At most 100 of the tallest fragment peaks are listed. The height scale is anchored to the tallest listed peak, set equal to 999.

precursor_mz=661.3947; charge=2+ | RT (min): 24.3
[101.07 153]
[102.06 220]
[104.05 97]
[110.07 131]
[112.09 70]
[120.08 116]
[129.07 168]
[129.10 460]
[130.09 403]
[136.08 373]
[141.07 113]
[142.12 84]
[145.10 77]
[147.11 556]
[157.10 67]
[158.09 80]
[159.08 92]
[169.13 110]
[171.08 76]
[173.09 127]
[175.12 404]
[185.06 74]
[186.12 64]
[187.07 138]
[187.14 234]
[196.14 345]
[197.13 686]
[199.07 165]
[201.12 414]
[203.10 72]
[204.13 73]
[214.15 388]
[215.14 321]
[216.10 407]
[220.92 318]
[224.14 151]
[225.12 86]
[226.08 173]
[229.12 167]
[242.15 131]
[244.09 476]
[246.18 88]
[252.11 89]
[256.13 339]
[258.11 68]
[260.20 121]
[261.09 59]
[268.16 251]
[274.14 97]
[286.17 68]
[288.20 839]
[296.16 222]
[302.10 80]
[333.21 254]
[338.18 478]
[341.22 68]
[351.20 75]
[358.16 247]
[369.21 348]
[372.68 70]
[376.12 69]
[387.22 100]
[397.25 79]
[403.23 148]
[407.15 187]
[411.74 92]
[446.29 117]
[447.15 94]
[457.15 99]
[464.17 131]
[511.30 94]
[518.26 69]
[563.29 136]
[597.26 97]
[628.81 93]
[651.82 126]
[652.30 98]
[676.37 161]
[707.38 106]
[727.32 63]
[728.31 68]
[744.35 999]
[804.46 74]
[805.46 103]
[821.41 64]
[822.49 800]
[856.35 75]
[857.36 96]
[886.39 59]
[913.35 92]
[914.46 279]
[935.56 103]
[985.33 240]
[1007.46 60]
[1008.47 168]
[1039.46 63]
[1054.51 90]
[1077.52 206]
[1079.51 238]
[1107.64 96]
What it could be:
1. ITATLPTINHLK	secure, 99%
Modified residues: none; Monoisotopic mass: 1320.7765 Da; Mass error: -1.3 ppm; From protein: Phosphoglycerate kinase (PGK, P27362); Order not shown by the fragments: I1-T2, P6-I8
Peak labels: 110.07 (imm. H), 129.10 (y1-H2O), 130.09 (y1-NH3), 147.11 (y1), 187.14 (a2), 197.13 (b2-H2O), 215.14 (b2), 256.13 (internal TAT-H2O), 260.20 (y2), 268.16 (b3-H2O), 274.14 (internal TAT), 286.17 (b3), 369.21 (b4-H2O), 387.22 (b4), 397.25 (y3), 403.23 (y7-NH3++), 411.74 (y7++), 511.30 (y4), 563.29 (internal PTINH), 676.37 (internal PTINHL), 804.46 (y7-H2O), 805.46 (y7-NH3), 822.49 (y7), 935.56 (y8), 1107.64 (y10)

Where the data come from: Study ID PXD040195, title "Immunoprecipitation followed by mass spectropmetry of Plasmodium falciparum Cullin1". The sample under study is from Plasmodium falciparum 3D7. The sample: material: parasite lysate (asexual erythrocytic stages); genotype: GFP-expressing control; treatment: GFP-Trap immunoprecipitation; time: asynchronous culture; medium: RPMI 1640-albumax with human erythrocytes; extract: GFP-Trap eluate, in-gel tryptic digest. The peptides come from proteins digested with trypsin. Run on Q Exactive HF, fragmented with HCD.